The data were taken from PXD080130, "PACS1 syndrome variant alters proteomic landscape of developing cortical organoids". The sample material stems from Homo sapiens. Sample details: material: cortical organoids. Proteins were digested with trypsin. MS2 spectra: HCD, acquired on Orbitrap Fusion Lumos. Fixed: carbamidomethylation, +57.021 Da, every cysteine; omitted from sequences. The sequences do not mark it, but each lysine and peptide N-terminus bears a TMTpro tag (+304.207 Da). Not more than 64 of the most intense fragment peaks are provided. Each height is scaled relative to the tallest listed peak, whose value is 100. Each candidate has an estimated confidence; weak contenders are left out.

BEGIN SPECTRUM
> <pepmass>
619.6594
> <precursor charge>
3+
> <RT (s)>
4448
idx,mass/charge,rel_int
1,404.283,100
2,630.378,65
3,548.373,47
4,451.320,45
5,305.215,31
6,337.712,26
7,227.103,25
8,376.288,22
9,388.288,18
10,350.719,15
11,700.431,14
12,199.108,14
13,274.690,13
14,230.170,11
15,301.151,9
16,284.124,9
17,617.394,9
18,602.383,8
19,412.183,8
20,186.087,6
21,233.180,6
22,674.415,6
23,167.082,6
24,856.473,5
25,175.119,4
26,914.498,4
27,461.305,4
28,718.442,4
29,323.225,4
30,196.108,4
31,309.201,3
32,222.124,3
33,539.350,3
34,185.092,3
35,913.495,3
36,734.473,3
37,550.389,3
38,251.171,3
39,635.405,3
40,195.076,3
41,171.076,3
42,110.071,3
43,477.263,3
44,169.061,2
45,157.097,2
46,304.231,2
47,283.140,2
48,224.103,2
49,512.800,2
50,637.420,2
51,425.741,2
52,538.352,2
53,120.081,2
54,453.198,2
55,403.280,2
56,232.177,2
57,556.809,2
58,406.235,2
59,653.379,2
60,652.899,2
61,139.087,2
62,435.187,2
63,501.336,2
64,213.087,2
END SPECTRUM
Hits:
* VPEPEGQTS(ph)PK: 0.75
* VPEPEGQT(ph)SPK: 0.25
The peaks do not settle the modification site.
Marked peaks (best match): 451.320 is y1, 548.373 is y2, 274.690 is y2++, 404.283 is b1, 501.336 is b2, 630.378 is b3, 856.473 is b5, 913.495 is b6, 617.394 is y3-H3PO4, 309.201 is y3-H3PO4++, 718.442 is y4-H3PO4, 376.288 is a1, 602.383 is a3, 186.087 is internal GQ, 199.108 is internal PE-CO, 227.103 is internal PE, 284.124 is internal PEG, 412.183 is internal PEGQ, 453.198 is internal PEPE, 305.215 is intact tag